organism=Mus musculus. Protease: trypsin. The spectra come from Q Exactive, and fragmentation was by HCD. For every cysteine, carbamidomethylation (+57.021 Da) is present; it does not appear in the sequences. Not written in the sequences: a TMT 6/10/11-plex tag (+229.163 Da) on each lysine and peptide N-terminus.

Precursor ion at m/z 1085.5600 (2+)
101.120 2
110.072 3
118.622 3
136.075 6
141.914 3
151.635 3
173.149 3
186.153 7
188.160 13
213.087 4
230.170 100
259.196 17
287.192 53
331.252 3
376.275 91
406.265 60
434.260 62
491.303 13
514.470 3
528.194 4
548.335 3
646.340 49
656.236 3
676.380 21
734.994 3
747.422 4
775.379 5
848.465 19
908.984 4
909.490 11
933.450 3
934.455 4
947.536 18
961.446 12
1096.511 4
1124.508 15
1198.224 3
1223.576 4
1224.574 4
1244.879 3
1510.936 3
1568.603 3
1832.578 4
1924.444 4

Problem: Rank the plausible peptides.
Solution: GFPDEGEYVVTAGQDK [0.99]

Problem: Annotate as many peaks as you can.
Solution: 136.075 [immonium Y], 213.087 [int PD], 230.170 [cleaved tag], 259.196 [a1], 287.192 [b1], 376.275 [y1], 406.265 [a2], 434.260 [b2], 491.303 [y2], 528.194 [int PDEGE], 646.340 [b4], 676.380 [y4], 747.422 [y5], 775.379 [b5], 848.465 [y6], 933.450 [a7], 934.455 [a7 iso1], 947.536 [y7], 961.446 [b7], 1096.511 [a8], 1124.508 [b8], 1223.576 [b9], 1224.574 [b9 iso1]

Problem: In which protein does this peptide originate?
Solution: Titin (Ttn, A2ASS6), residues 14585 to 14600.

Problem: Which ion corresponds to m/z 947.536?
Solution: What appears at m/z 947.536 is y7, namely the last 7 residues (VTAGQDK), charge 1+.

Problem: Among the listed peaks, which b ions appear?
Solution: b1, b2, b4, b5, b7, b8 and b9.

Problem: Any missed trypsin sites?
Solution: There are none.